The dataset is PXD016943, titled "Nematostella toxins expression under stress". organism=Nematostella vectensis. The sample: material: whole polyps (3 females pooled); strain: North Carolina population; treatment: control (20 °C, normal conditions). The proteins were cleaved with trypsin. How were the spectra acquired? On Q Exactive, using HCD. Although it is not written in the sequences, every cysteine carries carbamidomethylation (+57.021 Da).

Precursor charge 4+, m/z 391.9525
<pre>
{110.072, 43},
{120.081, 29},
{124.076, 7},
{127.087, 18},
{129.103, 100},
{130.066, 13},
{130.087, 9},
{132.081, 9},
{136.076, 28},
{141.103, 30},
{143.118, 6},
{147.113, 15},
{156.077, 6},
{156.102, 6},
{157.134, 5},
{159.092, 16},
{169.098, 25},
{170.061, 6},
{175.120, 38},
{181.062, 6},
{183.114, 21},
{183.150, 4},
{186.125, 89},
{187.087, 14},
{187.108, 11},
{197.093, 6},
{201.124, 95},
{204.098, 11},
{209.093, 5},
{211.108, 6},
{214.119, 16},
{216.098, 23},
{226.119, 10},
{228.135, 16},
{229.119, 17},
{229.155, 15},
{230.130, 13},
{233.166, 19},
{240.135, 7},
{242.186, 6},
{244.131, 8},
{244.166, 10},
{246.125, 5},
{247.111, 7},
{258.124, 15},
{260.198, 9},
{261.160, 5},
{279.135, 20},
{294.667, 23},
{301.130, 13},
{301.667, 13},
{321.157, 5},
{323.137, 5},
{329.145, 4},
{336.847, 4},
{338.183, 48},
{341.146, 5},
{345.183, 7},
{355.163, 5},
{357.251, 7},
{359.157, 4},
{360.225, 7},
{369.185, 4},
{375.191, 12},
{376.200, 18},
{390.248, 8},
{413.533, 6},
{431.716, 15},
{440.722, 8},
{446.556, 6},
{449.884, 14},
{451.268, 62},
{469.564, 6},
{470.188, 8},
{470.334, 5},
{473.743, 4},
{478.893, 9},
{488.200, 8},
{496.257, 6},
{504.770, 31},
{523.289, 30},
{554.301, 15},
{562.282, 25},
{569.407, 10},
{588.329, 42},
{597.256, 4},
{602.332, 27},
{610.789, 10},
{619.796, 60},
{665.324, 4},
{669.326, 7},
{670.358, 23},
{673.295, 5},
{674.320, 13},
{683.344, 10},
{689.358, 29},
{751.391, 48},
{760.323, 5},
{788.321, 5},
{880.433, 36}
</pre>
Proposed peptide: INVDDKEYHIYR 99%
Modified residues: none
Chemical formula: C70H105N19O22
Error: +8.1 ppm
Cleavages seen: 10 of 11
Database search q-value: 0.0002
Taxon: Nematostella vectensis
Order not shown by the fragments: I1-N2
Fragment matches:
110.072 immonium H
136.076 immonium Y
175.120 y1
211.108 b2-NH3
228.135 b2
294.667 y4 2+
321.157 y2-NH3
329.145 internal NVD
336.847 y7 3+
338.183 y2
359.157 internal DDK
375.191 y8 3+
376.200 y5 2+
413.533 y9 3+
431.716 y6-H2O 2+
440.722 y6 2+
446.556 y10 3+
451.268 y3
488.200 internal DDKE
496.257 y7-NH3 2+
504.770 y7 2+
562.282 y8 2+
588.329 y4
610.789 y9-H2O 2+
619.796 y9 2+
669.326 y10 2+
751.391 y5
880.433 y6